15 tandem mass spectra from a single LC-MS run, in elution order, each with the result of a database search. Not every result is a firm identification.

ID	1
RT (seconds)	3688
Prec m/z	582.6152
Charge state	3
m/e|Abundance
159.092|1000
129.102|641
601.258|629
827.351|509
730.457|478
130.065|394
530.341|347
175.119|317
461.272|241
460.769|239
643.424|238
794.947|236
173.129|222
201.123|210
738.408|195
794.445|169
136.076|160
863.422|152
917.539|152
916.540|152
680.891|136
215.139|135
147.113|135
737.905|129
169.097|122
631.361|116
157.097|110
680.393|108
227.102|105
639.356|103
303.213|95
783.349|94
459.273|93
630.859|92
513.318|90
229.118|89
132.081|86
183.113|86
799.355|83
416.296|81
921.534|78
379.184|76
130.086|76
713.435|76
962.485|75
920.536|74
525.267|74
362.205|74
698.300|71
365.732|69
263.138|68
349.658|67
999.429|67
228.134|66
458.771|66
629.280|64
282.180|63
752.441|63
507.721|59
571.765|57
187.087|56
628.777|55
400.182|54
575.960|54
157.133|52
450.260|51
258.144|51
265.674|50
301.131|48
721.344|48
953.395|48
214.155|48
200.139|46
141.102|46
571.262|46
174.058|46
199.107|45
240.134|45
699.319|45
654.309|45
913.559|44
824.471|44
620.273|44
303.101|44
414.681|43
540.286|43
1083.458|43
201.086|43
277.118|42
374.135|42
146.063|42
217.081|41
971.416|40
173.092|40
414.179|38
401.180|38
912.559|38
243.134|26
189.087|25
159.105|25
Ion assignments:
y1-H2O	129.102
y1-NH3	130.086
immonium Y	136.076
y1	147.113
y3-NH3++	173.092
a2	201.123
b2	229.118
y2-NH3	258.144
y4++	263.138
y3	362.205
y4	525.267
y5	654.309
y6	783.349
b8	962.485
y8	999.429
Putative peptide: VEKFEISEEEYSQK at M+1
Posterior probability: 90%

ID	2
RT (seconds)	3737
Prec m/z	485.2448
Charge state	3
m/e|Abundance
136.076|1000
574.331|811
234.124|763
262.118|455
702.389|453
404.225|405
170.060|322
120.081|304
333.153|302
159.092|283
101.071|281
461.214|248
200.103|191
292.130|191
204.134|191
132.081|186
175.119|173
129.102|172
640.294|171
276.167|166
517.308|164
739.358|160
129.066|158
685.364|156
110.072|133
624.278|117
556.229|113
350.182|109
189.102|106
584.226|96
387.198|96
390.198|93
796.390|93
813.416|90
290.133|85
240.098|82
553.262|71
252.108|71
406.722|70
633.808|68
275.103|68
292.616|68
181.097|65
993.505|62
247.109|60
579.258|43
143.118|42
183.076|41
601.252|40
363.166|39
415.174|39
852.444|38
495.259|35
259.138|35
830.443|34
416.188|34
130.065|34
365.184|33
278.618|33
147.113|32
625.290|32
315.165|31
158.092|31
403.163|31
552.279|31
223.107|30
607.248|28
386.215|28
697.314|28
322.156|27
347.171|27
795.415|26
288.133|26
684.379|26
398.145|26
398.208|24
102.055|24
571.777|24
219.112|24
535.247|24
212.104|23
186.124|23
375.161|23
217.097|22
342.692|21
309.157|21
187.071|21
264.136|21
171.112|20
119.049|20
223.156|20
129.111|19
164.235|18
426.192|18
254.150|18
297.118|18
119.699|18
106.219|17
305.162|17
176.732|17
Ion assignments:
immonium Q	101.071
immonium F	120.081
immonium Y	136.076
GI-CO internal	143.118
y1-NH3	158.092
GI internal	171.112
y1	175.119
AQ internal	200.103
FA internal	219.112
a2	234.124
y2-NH3	259.138
b2	262.118
QY-CO internal	264.136
y2	276.167
QY internal	292.130
a3	305.162
b3	333.153
y6-H2O++	342.692
FAQ internal	347.171
AQY internal	363.166
y3-H2O	386.215
y3-NH3	387.198
y10+++	398.208
y3	404.225
y7-H2O++	406.722
b4	461.214
y4	517.308
y9-H2O++	552.279
y5	574.331
b5-NH3	607.248
b5	624.278
y6-H2O	684.379
y6-NH3	685.364
y6	702.389
y7-NH3	813.416
y7	830.443
y8	993.505
Putative peptide: [+57.0215]-GFAQYQQGIQTR
Posterior probability: 75%
Also possible: anything else (25%)

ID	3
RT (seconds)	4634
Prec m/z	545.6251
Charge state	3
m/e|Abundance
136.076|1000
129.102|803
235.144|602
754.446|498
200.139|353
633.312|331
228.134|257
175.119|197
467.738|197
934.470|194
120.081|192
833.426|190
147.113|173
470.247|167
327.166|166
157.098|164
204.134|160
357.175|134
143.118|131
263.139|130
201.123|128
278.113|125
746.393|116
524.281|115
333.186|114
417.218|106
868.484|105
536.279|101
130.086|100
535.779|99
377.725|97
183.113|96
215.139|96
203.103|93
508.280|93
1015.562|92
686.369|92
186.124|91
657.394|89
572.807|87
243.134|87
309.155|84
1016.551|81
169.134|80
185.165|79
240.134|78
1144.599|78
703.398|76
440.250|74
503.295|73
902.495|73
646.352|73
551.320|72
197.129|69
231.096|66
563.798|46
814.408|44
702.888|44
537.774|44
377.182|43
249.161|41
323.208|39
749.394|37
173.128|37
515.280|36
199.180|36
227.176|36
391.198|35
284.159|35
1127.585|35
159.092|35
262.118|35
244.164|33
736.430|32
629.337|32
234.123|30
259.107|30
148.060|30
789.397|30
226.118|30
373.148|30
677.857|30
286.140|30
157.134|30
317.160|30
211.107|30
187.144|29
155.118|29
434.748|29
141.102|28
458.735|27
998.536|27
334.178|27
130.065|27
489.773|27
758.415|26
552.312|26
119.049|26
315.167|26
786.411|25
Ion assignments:
immonium F	120.081
y1-H2O	129.102
y1-NH3	130.086
immonium Y	136.076
y1	147.113
y2-H2O	186.124
y2	204.134
a2	235.144
b2	263.139
VEG internal	286.140
NPP internal	309.155
y3-H2O	315.167
PPK internal	323.208
NLE internal	357.175
b3	377.182
y7++	377.725
YNL internal	391.198
y8++	434.748
y9++	508.280
PPKVE internal	551.320
y10-H2O++	563.798
y10++	572.807
y11++	629.337
y6	657.394
y12-NH3++	677.857
y12++	686.369
y7-H2O	736.430
y7	754.446
y8	868.484
y9-NH3	998.536
y9	1015.562
y10-NH3	1127.585
y10	1144.599
Putative peptide: VYNLEFNPPKVEGK at M+1
Posterior probability: 99%

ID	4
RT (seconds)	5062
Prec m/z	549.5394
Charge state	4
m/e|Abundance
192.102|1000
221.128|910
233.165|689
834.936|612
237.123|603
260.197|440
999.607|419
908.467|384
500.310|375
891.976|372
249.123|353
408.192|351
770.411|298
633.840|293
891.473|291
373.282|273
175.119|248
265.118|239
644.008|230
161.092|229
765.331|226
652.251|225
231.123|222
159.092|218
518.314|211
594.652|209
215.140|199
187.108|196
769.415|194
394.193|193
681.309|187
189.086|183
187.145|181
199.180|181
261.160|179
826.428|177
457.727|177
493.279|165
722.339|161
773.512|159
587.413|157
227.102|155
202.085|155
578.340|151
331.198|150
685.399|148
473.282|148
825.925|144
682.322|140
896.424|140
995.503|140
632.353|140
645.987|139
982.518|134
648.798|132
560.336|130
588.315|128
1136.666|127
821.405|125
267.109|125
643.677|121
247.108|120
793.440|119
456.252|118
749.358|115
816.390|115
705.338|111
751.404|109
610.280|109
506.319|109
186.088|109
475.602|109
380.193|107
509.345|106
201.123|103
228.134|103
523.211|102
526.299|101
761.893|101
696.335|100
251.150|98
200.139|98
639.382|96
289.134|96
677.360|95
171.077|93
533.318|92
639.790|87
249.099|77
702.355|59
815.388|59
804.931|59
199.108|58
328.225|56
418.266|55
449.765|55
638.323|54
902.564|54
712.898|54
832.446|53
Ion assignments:
y3++	187.145
a2	237.123
b2-H2O	247.108
y2	260.197
b2	265.118
TIL internal	328.225
y3	373.282
y12+++	475.602
y9++	500.310
y5	587.413
y15+++	594.652
y16+++	643.677
y16+++ 13C	644.008
y17+++	677.360
y12++	712.898
y13-NH3++	761.893
y13++	770.411
y7	773.512
y14-H2O++	825.925
y14-NH3++	826.428
y14++	834.936
y15++	891.473
y15++ 13C	891.976
y8	902.564
y9	999.607
y10	1136.666
Putative peptide: YTFIEDC[+57.0215]KHPESVTILIK at M+2
Posterior probability: 99%

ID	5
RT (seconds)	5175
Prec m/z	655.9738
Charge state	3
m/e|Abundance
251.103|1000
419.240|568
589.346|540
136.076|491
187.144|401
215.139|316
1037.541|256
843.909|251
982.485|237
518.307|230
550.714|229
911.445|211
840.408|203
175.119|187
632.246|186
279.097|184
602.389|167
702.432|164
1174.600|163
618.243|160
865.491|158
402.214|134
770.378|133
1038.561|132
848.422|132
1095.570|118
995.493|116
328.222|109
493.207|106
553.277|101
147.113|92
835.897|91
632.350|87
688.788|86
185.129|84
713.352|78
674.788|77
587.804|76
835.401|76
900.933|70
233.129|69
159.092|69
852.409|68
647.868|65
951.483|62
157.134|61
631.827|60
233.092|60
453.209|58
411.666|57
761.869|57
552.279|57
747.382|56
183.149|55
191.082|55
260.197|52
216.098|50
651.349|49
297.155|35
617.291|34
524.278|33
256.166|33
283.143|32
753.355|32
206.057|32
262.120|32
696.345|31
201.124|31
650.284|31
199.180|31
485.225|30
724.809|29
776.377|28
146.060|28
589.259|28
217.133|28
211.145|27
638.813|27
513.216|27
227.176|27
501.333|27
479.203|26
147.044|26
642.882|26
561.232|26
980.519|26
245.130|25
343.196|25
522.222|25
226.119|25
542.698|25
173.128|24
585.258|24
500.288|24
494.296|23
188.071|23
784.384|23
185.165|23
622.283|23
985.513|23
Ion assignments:
immonium Y	136.076
LA-CO internal	157.134
y1	175.119
LA internal	185.129
PF-CO internal	217.133
PF internal	245.130
a2	251.103
FN internal	262.120
b2	279.097
y3-NH3	402.214
y3	419.240
y4	518.307
b9++	550.714
y10++	587.804
y5	589.346
b10++	632.246
b11++	688.788
y6	702.432
y12++	713.352
y13-NH3++	761.869
y13++	770.378
y14-NH3++	835.401
y14-NH3++ 13C	835.897
y14++	843.909
y7	865.491
y8	980.519
y9	1037.541
y10	1174.600
Putative peptide: DYFNNHHGDYLAVPFR at M+1
Posterior probability: 99%

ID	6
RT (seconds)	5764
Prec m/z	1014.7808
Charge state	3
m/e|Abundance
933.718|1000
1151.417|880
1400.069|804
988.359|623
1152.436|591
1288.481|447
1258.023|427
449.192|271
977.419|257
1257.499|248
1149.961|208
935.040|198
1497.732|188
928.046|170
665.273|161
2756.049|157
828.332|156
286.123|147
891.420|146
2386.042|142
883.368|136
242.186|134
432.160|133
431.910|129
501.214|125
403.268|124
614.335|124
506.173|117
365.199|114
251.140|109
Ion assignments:
b2	242.186
PGM internal	286.123
y4-NH3	432.160
y4	449.192
PGMSQ internal	501.214
b6	614.335
y6	665.273
y7	828.332
y23+++	933.718
y8	988.359
y18++	1149.961
y9	1151.417
y20++	1257.499
y10	1288.481
y23++	1400.069
Putative peptide: IKPGMSQFQMESLFQHYC[+57.0215]YSEGGC[+57.0215]R at M+2
Posterior probability: 90%

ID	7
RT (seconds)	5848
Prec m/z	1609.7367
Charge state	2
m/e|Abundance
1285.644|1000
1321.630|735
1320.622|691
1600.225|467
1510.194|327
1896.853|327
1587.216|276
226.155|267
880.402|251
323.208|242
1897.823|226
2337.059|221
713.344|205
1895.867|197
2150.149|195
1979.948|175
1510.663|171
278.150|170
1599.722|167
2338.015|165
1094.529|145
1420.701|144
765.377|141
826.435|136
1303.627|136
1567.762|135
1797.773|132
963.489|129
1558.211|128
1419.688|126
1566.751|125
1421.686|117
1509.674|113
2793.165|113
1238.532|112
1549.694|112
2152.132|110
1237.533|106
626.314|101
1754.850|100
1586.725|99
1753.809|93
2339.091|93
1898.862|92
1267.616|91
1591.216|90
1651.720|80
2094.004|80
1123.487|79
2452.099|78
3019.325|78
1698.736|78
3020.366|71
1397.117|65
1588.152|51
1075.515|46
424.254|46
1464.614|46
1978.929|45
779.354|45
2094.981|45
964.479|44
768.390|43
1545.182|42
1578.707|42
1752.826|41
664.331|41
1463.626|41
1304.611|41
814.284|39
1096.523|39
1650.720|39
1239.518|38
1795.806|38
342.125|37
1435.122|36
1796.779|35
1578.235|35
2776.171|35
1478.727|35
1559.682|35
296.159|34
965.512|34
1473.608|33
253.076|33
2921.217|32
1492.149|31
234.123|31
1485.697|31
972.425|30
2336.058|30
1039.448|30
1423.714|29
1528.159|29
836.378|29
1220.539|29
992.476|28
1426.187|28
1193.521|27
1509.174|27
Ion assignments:
b3-H2O	278.150
b3	296.159
PPK internal	323.208
b4	424.254
y5	626.314
PPKPED internal	664.331
y6	713.344
b7	765.377
y7	826.435
b8	880.402
y8	963.489
y9	1094.529
b11	1123.487
b12	1238.532
y11	1320.622
y11 13C	1321.630
y24++	1397.117
y12	1419.688
y12 13C	1420.701
b14	1464.614
y26++	1509.674
y27-NH3++	1549.694
y27++	1558.211
y13	1566.751
y13 13C	1567.762
precursor-H2O++	1599.722
precursor-NH3++	1600.225
b15	1650.720
b15 13C	1651.720
y14	1752.826
b16	1797.773
b17	1896.853
y16	1978.929
y16 13C	1979.948
y17	2094.004
y20	2337.059
y21	2452.099
y24-NH3	2776.171
y24	2793.165
Putative peptide: TPPKPEDDGGEN[+0.9840]PEWFVPEMHLSNYTTK at M+2
Posterior probability: 80%
Also possible: TPPKPEDDGGENPEWFVPEMHLSNYTTK at M+3 (10%)
Either deamidation, or the instrument picked a heavier isotope.

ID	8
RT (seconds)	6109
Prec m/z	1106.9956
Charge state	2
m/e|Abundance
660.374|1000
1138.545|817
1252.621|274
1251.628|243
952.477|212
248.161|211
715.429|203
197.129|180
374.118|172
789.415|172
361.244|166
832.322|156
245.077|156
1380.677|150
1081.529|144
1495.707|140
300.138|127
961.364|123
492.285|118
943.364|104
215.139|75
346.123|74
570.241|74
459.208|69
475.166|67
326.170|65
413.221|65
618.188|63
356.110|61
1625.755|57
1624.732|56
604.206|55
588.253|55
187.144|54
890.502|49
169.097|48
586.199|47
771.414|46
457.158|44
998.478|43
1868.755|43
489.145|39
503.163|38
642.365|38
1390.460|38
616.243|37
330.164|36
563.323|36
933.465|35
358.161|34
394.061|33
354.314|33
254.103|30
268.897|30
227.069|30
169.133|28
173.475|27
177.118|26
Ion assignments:
PA internal	169.097
a2	187.144
b2-H2O	197.129
b2	215.139
ED internal	245.077
y2	248.161
PAM internal	300.138
b3-H2O	326.170
TED internal	346.123
EDE-H2O internal	356.110
DEL internal	358.161
y3	361.244
EDE internal	374.118
PAML internal	413.221
b4	459.208
TEDE internal	475.166
DEED internal	489.145
y4	492.285
EDEE internal	503.163
y5	563.323
b5-H2O	570.241
b5	588.253
y6-H2O	642.365
y6	660.374
y7-H2O	771.414
y7	789.415
b7	832.322
y8	952.477
b8	961.364
y9	1081.529
y10	1138.545
y11	1251.628
y11 13C	1252.621
y12	1380.677
y13	1495.707
y14	1624.732
Putative peptide: ITEDEEDELGEYEPAMLTK at M+1
Posterior probability: 99%

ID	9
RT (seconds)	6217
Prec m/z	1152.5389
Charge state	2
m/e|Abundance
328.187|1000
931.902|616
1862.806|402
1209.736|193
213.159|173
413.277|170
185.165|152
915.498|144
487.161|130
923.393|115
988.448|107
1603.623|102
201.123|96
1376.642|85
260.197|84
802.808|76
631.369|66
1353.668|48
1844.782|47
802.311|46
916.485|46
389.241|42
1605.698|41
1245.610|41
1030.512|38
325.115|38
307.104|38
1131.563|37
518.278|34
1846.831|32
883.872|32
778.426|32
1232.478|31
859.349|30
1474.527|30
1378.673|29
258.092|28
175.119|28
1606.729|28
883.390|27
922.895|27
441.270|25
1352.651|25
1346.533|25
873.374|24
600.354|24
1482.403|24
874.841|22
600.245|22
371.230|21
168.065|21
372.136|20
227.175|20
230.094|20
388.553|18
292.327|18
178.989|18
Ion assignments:
a2	185.165
b2	213.159
PC[+57.0215]-CO internal	230.094
PC[+57.0215] internal	258.092
y2	260.197
b3	328.187
y3-H2O	371.230
PC[+57.0215]N internal	372.136
y3	389.241
a4	413.277
b4	441.270
PC[+57.0215]ND internal	487.161
y4	518.278
y5	631.369
y6	778.426
y14++	883.390
y7	915.498
y15-H2O++	922.895
y15-NH3++	923.393
y15++	931.902
y16++	988.448
y8	1030.512
y9	1131.563
y10	1245.610
y11	1376.642
y13	1605.698
y15-H2O	1844.782
y15	1862.806
Putative peptide: IVDIPC[+57.0215]NDMNTDHFLEEIK at M+1
Posterior probability: 99%

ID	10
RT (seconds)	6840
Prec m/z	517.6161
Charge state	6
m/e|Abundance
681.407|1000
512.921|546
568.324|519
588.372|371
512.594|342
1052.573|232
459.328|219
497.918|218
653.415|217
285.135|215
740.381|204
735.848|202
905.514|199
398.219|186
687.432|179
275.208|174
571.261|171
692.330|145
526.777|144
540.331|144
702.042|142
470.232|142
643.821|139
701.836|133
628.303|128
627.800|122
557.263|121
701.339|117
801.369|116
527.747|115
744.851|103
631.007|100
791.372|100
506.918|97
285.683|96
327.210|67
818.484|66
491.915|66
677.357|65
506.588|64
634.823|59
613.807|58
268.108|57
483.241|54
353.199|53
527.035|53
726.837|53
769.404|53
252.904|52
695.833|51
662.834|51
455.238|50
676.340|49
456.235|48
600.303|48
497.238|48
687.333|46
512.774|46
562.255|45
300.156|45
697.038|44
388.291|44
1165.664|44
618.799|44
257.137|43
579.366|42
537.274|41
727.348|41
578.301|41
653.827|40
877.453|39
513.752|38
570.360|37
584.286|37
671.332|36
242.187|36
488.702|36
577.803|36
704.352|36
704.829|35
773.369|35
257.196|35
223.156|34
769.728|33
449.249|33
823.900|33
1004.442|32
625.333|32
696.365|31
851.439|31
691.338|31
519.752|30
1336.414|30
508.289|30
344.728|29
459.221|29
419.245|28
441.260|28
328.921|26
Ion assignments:
LK internal	242.187
a2	257.137
y2-H2O	257.196
y2	275.208
b2	285.135
y5-H2O++	285.683
VEA internal	300.156
y3	388.291
b3	398.219
b8++	441.260
y4	459.328
a5	540.331
b5	568.324
y5-H2O	570.360
y5	588.372
y16+++	631.007
a6	653.415
b6	681.407
y6	687.432
y19+++	702.042
y20+++	740.381
y21+++	769.404
y7	818.484
y8	905.514
y9	1052.573
y10	1165.664
Putative peptide: FHLLGLISDGGVHSHINHLFSMVEALKK at M+1
Posterior probability: 95%

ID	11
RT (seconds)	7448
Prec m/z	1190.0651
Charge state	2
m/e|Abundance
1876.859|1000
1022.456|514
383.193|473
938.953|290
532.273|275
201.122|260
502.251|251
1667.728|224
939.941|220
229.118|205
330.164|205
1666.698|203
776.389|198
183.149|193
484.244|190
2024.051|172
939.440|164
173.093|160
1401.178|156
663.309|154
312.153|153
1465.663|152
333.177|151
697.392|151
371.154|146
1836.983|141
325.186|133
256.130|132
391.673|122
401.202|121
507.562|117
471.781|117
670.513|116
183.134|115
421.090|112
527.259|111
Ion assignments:
TA internal	173.093
a2	201.122
b2	229.118
b3-H2O	312.153
PIN internal	325.186
b3	330.164
y3	333.177
b4-H2O	383.193
b4	401.202
b5-H2O	484.244
b5	502.251
y5	532.273
y6	663.309
y7	776.389
y17++	938.953
y9	1022.456
y13	1465.663
y17	1876.859
Putative peptide: DLTATPINSSEQVMDLMAQGEK at M+1
Posterior probability: 90%

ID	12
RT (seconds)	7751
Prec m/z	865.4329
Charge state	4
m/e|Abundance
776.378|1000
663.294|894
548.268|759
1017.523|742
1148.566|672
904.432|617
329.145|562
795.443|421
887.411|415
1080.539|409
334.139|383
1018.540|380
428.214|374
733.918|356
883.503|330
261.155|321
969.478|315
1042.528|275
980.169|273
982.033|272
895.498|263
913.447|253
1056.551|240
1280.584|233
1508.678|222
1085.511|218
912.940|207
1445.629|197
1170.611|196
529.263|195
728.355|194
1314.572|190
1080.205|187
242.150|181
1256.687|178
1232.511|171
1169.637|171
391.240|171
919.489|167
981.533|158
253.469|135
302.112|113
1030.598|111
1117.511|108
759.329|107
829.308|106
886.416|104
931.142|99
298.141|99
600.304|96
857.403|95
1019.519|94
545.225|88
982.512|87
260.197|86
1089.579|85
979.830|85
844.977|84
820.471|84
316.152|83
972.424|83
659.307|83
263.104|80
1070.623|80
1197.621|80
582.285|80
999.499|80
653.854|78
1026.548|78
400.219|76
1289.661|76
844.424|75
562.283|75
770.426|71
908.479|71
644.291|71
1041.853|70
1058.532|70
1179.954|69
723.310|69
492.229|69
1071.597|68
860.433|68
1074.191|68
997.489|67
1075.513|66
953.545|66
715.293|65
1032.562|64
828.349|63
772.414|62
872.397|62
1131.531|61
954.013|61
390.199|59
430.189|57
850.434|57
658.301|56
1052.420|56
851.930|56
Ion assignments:
y2	260.197
DTV-H2O internal	298.141
DTV internal	316.152
b3	334.139
FLE internal	390.199
y3	391.240
y11++	653.854
y14++	795.443
y15++	844.977
precursor-H2O++++	860.433
y16++	895.498
y8	919.489
y26+++	979.830
y26+++ 13C	980.169
y18++	981.533
y18++ 13C	982.033
y27+++	1041.853
y9	1056.551
y28+++	1080.205
y20-NH3++	1080.539
b9	1117.511
y10	1169.637
y21++	1170.611
y22-NH3++	1197.621
b10	1280.584
y11-NH3	1289.661
Putative peptide: AFDWFLEHAYNTGDTVGILHIHDLSNVMIK at M+2
Posterior probability: 98%

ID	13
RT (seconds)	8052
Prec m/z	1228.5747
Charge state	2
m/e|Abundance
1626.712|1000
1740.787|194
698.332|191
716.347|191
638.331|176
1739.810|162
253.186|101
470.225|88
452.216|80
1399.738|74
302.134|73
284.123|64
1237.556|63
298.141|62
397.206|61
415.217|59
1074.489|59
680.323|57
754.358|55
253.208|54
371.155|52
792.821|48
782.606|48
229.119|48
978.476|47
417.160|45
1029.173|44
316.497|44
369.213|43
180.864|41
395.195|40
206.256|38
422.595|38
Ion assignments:
b2	229.119
DSV-H2O internal	284.123
b3-H2O	298.141
DSV internal	302.134
b4-H2O	397.206
b4	415.217
DSVD internal	417.160
y5	638.331
b7-H2O	698.332
b7	716.347
y9	1074.489
y10	1237.556
y13	1626.712
y14	1739.810
Putative peptide: LDSVDSVIPYEYSSFDFC[+57.0215]LAK at M+1
Posterior probability: 90%

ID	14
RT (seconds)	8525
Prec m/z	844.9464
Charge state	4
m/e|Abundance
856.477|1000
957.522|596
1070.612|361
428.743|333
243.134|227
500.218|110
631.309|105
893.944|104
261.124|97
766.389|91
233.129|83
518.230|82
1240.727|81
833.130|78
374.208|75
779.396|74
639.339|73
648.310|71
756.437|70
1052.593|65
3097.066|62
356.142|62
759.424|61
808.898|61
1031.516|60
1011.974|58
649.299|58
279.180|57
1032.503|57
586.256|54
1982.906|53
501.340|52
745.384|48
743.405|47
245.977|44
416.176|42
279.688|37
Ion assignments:
YP-CO internal	233.129
b2	243.134
YP internal	261.124
IYP internal	374.208
y8++	428.743
y5	501.340
PVMEE internal	586.256
PEELGL internal	639.339
b5-H2O	648.310
PYILQQ internal	743.405
y7	759.424
b6	779.396
y8	856.477
y9	957.522
y10-H2O	1052.593
y10	1070.612
Putative peptide: EIYPYILQQC[+57.0215]KPVMEELGILTPEELGLAK at M+2
Posterior probability: 80%
Also possible: anything else (20%)

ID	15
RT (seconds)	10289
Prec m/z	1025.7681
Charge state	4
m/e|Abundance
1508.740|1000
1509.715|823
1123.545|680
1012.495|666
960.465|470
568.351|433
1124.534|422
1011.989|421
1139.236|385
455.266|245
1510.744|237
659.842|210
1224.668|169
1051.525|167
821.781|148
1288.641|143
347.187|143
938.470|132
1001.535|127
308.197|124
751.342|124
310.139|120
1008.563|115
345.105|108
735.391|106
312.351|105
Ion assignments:
LPP internal	308.197
PPD internal	310.139
b3	345.105
y3	347.187
PPIF internal	455.266
PPIFI internal	568.351
y8	960.465
y18++	1011.989
y18++ 13C	1012.495
b9	1051.525
y9	1123.545
b13	1508.740
Putative peptide: DDNLLMLVHSQELPPIFIPPDAFGTTLYNEWLAEAK at M+2
Posterior probability: 55%
Also possible: anything else (45%)

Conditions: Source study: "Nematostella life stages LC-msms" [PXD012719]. The sample derives from Nematostella vectensis. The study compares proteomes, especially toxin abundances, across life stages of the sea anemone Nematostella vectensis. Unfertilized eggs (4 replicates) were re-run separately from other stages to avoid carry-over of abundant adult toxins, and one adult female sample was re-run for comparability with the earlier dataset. The digestion used trypsin. Instrument and fragmentation method: Q Exactive, HCD.